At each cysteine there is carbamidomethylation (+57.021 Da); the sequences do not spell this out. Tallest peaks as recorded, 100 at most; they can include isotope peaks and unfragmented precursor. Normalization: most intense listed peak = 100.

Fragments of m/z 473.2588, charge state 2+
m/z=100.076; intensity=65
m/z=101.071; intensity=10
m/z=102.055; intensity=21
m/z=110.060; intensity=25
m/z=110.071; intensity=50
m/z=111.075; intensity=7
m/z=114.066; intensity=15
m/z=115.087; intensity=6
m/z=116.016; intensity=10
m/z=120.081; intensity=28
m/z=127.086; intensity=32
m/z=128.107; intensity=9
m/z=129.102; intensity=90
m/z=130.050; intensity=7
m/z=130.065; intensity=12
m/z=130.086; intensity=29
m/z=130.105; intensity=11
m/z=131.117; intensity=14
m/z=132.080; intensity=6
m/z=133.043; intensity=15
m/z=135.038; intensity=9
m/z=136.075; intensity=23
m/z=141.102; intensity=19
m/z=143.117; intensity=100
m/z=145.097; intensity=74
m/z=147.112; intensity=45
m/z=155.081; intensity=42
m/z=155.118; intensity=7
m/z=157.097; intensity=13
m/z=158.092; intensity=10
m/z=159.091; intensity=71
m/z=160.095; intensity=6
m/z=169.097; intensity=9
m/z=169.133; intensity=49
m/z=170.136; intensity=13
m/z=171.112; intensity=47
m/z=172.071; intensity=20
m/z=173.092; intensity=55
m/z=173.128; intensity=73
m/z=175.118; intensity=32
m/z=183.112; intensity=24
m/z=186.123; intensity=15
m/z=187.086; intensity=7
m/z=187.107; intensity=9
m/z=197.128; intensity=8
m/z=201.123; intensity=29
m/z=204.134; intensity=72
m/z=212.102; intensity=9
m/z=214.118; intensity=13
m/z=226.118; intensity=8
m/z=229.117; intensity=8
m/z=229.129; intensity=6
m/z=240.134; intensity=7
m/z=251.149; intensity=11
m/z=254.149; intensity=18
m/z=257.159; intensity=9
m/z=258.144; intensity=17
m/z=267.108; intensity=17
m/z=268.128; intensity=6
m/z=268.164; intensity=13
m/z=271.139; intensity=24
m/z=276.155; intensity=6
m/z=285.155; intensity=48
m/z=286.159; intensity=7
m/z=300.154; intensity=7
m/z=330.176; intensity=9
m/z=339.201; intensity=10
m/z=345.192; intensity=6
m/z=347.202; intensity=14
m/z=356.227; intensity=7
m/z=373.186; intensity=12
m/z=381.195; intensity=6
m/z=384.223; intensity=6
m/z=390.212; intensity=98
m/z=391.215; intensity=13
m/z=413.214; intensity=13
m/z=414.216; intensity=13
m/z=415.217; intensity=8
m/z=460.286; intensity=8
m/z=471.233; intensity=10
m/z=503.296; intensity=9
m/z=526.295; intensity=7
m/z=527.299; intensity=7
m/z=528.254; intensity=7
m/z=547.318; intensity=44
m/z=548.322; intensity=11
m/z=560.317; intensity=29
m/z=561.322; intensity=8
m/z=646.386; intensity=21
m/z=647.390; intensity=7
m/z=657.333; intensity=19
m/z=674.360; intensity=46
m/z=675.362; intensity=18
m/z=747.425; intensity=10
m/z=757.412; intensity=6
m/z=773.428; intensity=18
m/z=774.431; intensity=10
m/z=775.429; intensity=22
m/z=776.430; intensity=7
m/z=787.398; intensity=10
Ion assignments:
mz,ion
147.112,y1
204.134,y2
390.212,y3
503.296,y4
560.317,y5
674.360,y6
773.428,y7
173.092,b2
129.102,y1-H2O
130.086,y1-NH3
186.123,y2-H2O
187.107,y2-NH3
373.186,y3-NH3
657.333,y6-NH3
155.081,b2-H2O
254.149,b3-H2O
145.097,a2
271.139,int VNG
285.155,int NGL
384.223,int VNGL
414.216,int GLWG
471.233,int NGLW
159.091,immonium W
160.095,immonium W M+1
286.159,int NGL M+1
391.215,y3 M+1
415.217,int GLWG M+1
561.322,y5 M+1
675.362,y6 M+1
774.431,y7 M+1
Best match: ATVNGLWGK
ID confidence: 99%
Elemental formula: C43H68N12O12 | Matched intensity: 43% | Order not fixed by the main ion series: A1-T2

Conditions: This one is from Rattus norvegicus. Conditions of this sample: method: nanoLC-MS/MS, data-dependent acquisition, label-free. Digested with trypsin.